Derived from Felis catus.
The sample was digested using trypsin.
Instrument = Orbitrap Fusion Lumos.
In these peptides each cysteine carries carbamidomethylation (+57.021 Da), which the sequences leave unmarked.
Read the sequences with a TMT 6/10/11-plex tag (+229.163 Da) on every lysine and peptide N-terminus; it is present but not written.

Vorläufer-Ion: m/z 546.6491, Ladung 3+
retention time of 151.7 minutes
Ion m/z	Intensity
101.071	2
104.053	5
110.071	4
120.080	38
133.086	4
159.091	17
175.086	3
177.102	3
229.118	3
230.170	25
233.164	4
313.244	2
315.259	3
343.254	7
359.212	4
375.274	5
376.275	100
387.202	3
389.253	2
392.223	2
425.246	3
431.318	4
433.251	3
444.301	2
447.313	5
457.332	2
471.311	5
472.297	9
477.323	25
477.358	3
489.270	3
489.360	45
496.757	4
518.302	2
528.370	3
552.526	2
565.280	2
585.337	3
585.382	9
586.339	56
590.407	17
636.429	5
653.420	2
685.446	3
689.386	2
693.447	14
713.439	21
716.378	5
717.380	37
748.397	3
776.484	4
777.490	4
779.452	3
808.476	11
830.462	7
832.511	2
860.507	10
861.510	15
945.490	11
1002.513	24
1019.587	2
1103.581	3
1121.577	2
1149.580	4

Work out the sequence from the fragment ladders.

The precursor is at m/z 546.6491, its charge is 3+, and its neutral mass is 1636.925 Da.

y ions: C-terminus first, starting mass water plus a proton (19.018):
y1 376.275: +357.257 = K(+229.16)
y2 489.360: +113.085 = L/I
y3 636.429: +147.069 = F
y4 693.447: +57.018 = G
y5 808.476: +115.029 = D
MH+ minus the last y ion: 829.46 = a gap (residues unknown)

b ladder from the N-terminus, baseline proton = 1.007:
b1 343.254: +342.247 = L/I with the terminal +229.16
b2 471.311: +128.057 = Q
b3 586.339: +115.028 = D
b4 717.380: +131.041 = M
b5 830.462: +113.082 = L/I
b6 945.490: +115.028 = D
b7 1002.513: +57.023 = G
b8 1149.580: +147.067 = F
Interval from the last b ion to the full peptide (MH+ less H2O): 470.34 = a gap consistent with K(+229.16) + L/I

The peptide in the match is LQDMLDGFIK, at 1636.926 Da by calculation. The ladders do not distinguish L from I.

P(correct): 99%
Annotation: 101.07 (Imm-Q) | 104.05 (Imm-M) | 120.08 (Imm-F) | 229.12 (LD internal) | 230.17 (cleaved tag) | 315.26 (a1) | 343.25 (b1) | 376.28 (y1) | 471.31 (b2) | 489.36 (y2) | 586.34 (b3) | 636.43 (y3) | 689.39 (a4) | 693.45 (y4) | 717.38 (b4) | 808.48 (y5) | 830.46 (b5) | 945.49 (b6) | 1002.51 (b7) | 1149.58 (b8)